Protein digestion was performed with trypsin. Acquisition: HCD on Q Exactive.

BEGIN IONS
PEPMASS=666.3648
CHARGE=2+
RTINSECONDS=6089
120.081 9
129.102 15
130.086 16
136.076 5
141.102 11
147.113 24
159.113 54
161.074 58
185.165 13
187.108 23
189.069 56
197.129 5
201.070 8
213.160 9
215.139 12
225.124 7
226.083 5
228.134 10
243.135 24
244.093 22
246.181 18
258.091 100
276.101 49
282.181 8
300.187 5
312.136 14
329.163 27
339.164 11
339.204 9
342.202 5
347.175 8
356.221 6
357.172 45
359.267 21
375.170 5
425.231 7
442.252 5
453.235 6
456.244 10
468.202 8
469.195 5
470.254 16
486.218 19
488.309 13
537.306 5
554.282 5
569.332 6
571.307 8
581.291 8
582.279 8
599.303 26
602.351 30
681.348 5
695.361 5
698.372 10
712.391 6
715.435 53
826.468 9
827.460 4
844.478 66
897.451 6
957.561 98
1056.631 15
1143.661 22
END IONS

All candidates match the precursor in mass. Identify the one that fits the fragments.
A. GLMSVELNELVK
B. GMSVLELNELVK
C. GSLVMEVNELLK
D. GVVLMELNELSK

It is B, GMSVLELNELVK. Matched b and y ions by option: 7 for A, 13 for B, 3 for C and 1 for D.

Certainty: 99%
Identified fragments: y1-H2O 129.102, y1-NH3 130.086, y1 147.113, internal-SV-CO 159.113, a2 161.074, internal-VL-CO 185.165, internal-SV 187.108, b2 189.069, internal-VL 213.160, internal-LE-CO 215.139, internal-LE-H2O 225.124, internal-NE-H2O 226.083, internal-LN 228.134, internal-LE 243.135, internal-NE 244.093, y2 246.181, b3-H2O 258.091, b3 276.101, internal-VLE 342.202, a4 347.175, internal-LEL 356.221, y3 359.267, b4 375.170, internal-NELV 456.244, internal-ELNE 486.218, y4 488.309, y5 602.351, y6 715.435, y7-H2O 826.468, y7 844.478, y8 957.561, y9 1056.631, y10 1143.661